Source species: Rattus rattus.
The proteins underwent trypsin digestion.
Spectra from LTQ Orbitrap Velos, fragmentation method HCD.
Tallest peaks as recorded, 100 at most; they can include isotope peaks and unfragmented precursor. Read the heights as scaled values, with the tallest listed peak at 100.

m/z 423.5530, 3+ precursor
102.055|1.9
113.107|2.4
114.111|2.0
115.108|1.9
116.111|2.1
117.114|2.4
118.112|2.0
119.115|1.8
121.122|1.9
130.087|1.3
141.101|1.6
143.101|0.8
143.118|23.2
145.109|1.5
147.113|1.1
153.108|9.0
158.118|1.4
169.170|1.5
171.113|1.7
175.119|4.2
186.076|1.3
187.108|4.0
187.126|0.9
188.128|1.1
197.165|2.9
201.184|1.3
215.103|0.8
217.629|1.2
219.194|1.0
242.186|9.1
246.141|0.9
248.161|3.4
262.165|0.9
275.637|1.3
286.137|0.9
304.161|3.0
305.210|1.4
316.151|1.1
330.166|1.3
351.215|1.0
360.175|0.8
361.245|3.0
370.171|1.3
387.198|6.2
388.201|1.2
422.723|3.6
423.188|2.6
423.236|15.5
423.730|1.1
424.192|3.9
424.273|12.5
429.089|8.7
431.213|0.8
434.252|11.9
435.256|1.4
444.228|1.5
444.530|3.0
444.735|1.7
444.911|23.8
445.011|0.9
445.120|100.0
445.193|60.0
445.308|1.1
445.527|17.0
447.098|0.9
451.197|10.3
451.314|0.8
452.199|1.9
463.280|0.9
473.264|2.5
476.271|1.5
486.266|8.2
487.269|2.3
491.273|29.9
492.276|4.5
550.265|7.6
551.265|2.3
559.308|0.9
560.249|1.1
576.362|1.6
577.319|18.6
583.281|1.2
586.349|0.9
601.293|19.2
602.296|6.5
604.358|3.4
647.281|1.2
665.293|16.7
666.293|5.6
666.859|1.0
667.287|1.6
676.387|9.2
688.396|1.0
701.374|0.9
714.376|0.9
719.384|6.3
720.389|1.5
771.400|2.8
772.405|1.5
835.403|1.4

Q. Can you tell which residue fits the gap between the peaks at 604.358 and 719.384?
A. Peak-to-peak difference 115.026; matches aspartate (D), residue mass 115.027.

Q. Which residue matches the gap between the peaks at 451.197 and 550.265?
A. Spacing 99.068 -> valine (V), residue mass 99.068.

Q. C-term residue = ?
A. R, that is, arginine.

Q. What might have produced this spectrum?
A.
#1 [iTRAQ8plex]-EGLDVM[Oxidation]ER (confidence 0.99)

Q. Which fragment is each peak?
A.
175.119 y1
304.161 y2
451.197 y3
550.265 y4
275.637 y4 2+
665.293 y5
835.403 y7
434.252 b1
491.273 b2
604.358 b3
719.384 b4
387.198 y3-CH4SO
486.266 y4-CH4SO
601.293 y5-CH4SO
647.281 y5-H2O
714.376 y6-CH4SO
771.400 y7-CH4SO
473.264 b2-H2O
586.349 b3-H2O
701.374 b4-H2O
463.280 a2
576.362 a3
286.137 internal GLD
102.055 Imm-E
305.210 cleaved tag
113.107 reporter
114.111 reporter
115.108 reporter
116.111 reporter
117.114 reporter
118.112 reporter
119.115 reporter
121.122 reporter
388.201 y3-CH4SO isotope
435.256 b1 isotope
452.199 y3 isotope
487.269 y4-CH4SO isotope
492.276 b2 isotope
551.265 y4 isotope
602.296 y5-CH4SO isotope
666.293 y5 isotope
667.287 y5 2nd isotope
720.389 b4 isotope
772.405 y7-CH4SO isotope

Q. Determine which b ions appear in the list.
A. b1, b2, b3 and b4.

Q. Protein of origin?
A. E3 ubiquitin-protein ligase MARCHF5 (Marchf5, B0BNF6, Rattus norvegicus), residues 129 to 136.